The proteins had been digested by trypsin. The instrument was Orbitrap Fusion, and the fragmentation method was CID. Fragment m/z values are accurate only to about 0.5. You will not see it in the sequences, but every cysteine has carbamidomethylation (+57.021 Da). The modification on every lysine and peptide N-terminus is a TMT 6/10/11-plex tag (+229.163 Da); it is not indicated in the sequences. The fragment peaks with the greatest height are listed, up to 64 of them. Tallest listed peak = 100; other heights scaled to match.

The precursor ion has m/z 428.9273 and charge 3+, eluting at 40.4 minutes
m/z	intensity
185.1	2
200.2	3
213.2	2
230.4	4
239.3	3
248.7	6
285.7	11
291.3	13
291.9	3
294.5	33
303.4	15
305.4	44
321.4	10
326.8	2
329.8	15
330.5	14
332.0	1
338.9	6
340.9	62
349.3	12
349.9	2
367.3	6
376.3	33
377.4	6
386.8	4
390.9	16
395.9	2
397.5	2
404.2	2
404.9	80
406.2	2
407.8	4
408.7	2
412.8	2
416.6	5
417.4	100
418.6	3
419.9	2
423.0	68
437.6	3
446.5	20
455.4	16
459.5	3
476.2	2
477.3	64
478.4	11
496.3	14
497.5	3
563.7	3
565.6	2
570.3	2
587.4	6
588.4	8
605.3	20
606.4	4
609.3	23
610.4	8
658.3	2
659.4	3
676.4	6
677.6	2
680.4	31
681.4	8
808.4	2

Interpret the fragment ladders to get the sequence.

With a charge of 3+, the precursor at m/z 428.9273 amounts to 1283.760 Da as a neutral molecule.

y series, C-terminal residue first, counted from water plus a proton (19.018):
y1 376.3: +357.3 = K(+229.16)
y2 477.3: +101.0 = T
y3 605.3: +128.0 = Q
y4 676.4: +71.1 = A
Whole peptide (MH+) minus the last y ion: 608.4 = unidentified residues

With a proton (1.007) as the starting point, the b ladder from the N-terminus reads:
b1 367.3: +366.3 = H with the terminal +229.16
b2 496.3: +129.0 = E
b3 609.3: +113.0 = L/I
b4 680.4: +71.1 = A
Last b ion to MH+ minus water: 586.4 = unidentified residues

HELAQTK, calculated mass 1283.760 Da, is the peptide that was matched. Note that the steps do not separate L from I.

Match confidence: 0.99
Interpreted peaks: b(2)++ (248.7); y(3)++ (303.4); b(3)++ (305.4); y(4)-H2O++ (329.8); y(4)++ (338.9); b(4)++ (340.9); b(1) (367.3); y(1) (376.3); y(1) isotope (377.4); b(5)++ (404.9); parent-H2O+++ (423.0); b(6)-H2O++ (446.5); b(6)++ (455.4); y(2) (477.3); y(2) isotope (478.4); b(2) (496.3); b(2) isotope (497.5); y(3)-H2O (587.4); y(3)-NH3 (588.4); y(3) (605.3); y(3) isotope (606.4); b(3) (609.3); b(3) isotope (610.4); y(4)-NH3 (659.4); y(4) (676.4); y(4) isotope (677.6); b(4) (680.4); b(4) isotope (681.4)